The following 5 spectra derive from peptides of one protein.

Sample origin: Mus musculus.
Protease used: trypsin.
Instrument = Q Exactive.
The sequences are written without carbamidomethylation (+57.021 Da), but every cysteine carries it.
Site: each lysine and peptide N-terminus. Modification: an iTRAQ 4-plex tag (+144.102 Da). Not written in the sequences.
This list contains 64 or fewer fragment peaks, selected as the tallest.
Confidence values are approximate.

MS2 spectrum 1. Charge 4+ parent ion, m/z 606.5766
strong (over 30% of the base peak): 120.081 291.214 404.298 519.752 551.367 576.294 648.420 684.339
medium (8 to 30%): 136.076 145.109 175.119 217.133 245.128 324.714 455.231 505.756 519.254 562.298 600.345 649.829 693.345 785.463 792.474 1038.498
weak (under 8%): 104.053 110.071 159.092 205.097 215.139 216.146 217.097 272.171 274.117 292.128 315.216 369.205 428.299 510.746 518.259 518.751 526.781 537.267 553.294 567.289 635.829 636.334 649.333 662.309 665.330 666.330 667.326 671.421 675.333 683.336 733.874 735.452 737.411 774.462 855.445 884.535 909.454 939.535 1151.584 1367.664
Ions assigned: 291.214 y1; 404.298 y2; 551.367 y3; 648.420 y4; 324.714 y4(2+); 735.452 y5; 792.474 y6; 939.535 y7; 216.146 b1; 315.216 b2; 428.299 b3; 600.345 b5; 737.411 b6; 369.205 b6(2+); 909.454 b8; 455.231 b8(2+); 1038.498 b9; 519.752 b9(2+); 1151.584 b10; 576.294 b10(2+); 649.829 b11(2+); 693.345 b12(2+); 774.462 y6-H2O; 510.746 b9-H2O(2+); 567.289 b10-H2O(2+); 1367.664 b12-H2O; 684.339 b12-H2O(2+); 733.874 b13-H2O(2+); 205.097 int(FG); 217.133 int(PF-CO); 245.128 int(PF); 274.117 int(FGS-H2O); 292.128 int(FGS); 110.071 imm H; 120.081 imm F; 145.109 cleaved tag
Possible sequences:
1) AVIGDHGDEIFSVFGSPFLK: near certain, 99%

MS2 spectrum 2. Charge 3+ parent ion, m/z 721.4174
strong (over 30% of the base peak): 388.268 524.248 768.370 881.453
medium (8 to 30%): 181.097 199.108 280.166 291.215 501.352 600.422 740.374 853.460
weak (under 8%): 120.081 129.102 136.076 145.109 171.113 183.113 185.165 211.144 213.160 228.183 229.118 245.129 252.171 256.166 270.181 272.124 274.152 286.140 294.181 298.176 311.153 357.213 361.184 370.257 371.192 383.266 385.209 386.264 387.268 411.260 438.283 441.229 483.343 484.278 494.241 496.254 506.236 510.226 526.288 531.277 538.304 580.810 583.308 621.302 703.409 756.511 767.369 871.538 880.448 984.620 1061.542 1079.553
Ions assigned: 291.215 y1; 388.268 y2; 501.352 y3; 600.422 y4; 756.511 y6; 871.538 y7; 984.620 y8; 274.152 b1; 361.184 b2; 524.248 b3; 621.302 b4; 768.370 b5; 881.453 b6; 1079.553 b8; 370.257 y2-H2O; 483.343 y3-H2O; 506.236 b3-H2O; 1061.542 b8-H2O; 496.254 a3; 740.374 a5; 853.460 a6; 171.113 int(PT-CO); 181.097 int(PT-H2O); 185.165 int(VI-CO); 199.108 int(PT); 211.144 int(LP); 213.160 int(VI); 229.118 int(ID); 245.129 int(PF); 256.166 int(GVV); 272.124 int(DGV); 280.166 int(PTV-H2O); 286.140 int(IDG); 298.176 int(PTV); 371.192 int(DGVV); 385.209 int(VIDG); 411.260 int(LPTV); 526.288 int(PTVID); 583.308 int(PTVIDG); 120.081 imm F; 136.076 imm Y; 145.109 cleaved tag
Possible sequences:
1) ESYPFLPTVIDGVVLPK: near certain, 99%

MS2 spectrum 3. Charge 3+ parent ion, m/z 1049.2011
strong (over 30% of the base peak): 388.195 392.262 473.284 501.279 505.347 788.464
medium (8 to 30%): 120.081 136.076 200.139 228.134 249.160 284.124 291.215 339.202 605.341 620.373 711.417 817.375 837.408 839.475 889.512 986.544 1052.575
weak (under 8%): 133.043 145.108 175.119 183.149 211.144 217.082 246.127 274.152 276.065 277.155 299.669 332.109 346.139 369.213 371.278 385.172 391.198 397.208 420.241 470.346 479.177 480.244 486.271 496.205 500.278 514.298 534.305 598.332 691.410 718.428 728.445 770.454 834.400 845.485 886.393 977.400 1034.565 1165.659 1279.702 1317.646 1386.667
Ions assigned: 291.215 y1; 392.262 y2; 505.347 y3; 620.373 y4; 691.410 y5; 788.464 y6; 889.512 y7; 1052.575 y8; 1165.659 y9; 1279.702 y10; 274.152 b1; 388.195 b2; 501.279 b3; 598.332 b4; 711.417 b5; 839.475 b6; 986.544 b7; 1317.646 b10; 770.454 y6-H2O; 1034.565 y8-H2O; 473.284 a3; 183.149 int(IP-CO); 200.139 int(NI-CO); 211.144 int(IP); 217.082 int(SE); 228.134 int(NI); 249.160 int(LY-CO); 276.065 int(DC); 277.155 int(LY); 284.124 int(PAD); 332.109 int(SED); 339.202 int(PLQ); 385.172 int(TPAD); 391.198 int(YLN); 397.208 int(PADL); 479.177 int(FSED); 486.271 int(PLQF); 120.081 imm F; 133.043 imm C(cam); 136.076 imm Y; 145.108 cleaved tag
Possible sequences:
1) ENIPLQFSEDCLYLNIYTPADLTK: near certain, 99%

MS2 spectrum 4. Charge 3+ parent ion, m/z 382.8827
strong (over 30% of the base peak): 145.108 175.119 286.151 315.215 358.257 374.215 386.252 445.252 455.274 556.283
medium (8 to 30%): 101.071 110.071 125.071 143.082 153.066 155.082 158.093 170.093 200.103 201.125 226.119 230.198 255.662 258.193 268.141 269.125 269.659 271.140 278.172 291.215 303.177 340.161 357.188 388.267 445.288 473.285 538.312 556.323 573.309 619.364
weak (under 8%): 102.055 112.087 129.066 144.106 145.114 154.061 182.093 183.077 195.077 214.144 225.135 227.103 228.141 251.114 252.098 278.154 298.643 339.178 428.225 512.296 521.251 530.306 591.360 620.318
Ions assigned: 175.119 y1; 303.177 y2; 374.215 y3; 445.252 y4; 573.309 y5; 258.193 b1; 315.215 b2; 386.252 b3; 473.285 b4; 158.093 y1-NH3; 286.151 y2-NH3; 357.188 y3-NH3; 428.225 y4-NH3; 556.283 y5-NH3; 455.274 b4-H2O; 556.323 b5-H2O; 230.198 a1; 358.257 a3; 445.288 a4; 129.066 int(GA); 143.082 int(AA); 200.103 int(QA); 271.140 int(QAA); 101.071 imm Q; 112.087 imm R-NH3; 145.108 cleaved tag
Possible sequences:
1) IGASTQAAQR: near certain, 99%

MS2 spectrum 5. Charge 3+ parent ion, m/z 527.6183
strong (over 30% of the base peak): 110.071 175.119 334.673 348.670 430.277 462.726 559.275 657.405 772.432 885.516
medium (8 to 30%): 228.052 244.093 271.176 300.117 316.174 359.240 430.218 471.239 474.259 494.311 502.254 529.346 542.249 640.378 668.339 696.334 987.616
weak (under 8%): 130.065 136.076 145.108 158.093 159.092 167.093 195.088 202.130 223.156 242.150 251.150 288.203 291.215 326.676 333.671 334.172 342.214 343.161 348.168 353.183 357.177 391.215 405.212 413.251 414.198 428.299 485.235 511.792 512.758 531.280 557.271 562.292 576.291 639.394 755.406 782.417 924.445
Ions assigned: 175.119 y1; 288.203 y2; 359.240 y3; 430.277 y4; 529.346 y5; 657.405 y6; 772.432 y7; 885.516 y8; 511.792 y9(2+); 202.130 b1; 316.174 b2; 502.254 b3; 559.275 b4; 696.334 b5; 348.670 b5(2+); 405.212 b6(2+); 924.445 b7; 462.726 b7(2+); 576.291 b9(2+); 158.093 y1-NH3; 271.176 y2-NH3; 342.214 y3-NH3; 413.251 y4-NH3; 640.378 y6-NH3; 755.406 y7-NH3; 542.249 b4-NH3; 474.259 a3; 531.280 a4; 668.339 a5; 167.093 int(GH-CO); 195.088 int(GH); 223.156 int(HL-CO); 242.150 int(VAA); 244.093 int(DQ); 251.150 int(HL); 343.161 int(DQV); 357.177 int(LDQ); 414.198 int(DQVA); 110.071 imm H; 159.092 imm W; 145.108 cleaved tag
Possible sequences:
1) GNWGHLDQVAALR: near certain, 99%

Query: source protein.
Carboxylesterase 1D (Ces1d, Q8VCT4).

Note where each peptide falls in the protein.
ENIPLQFSEDCLYLNIYTPADLTK (106-129), GNWGHLDQVAALR (187-199), ESYPFLPTVIDGVVLPK (313-329), AVIGDHGDEIFSVFGSPFLK (461-480), IGASTQAAQR (527-536).

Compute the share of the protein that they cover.
They cover 84 of 565 residues (15%).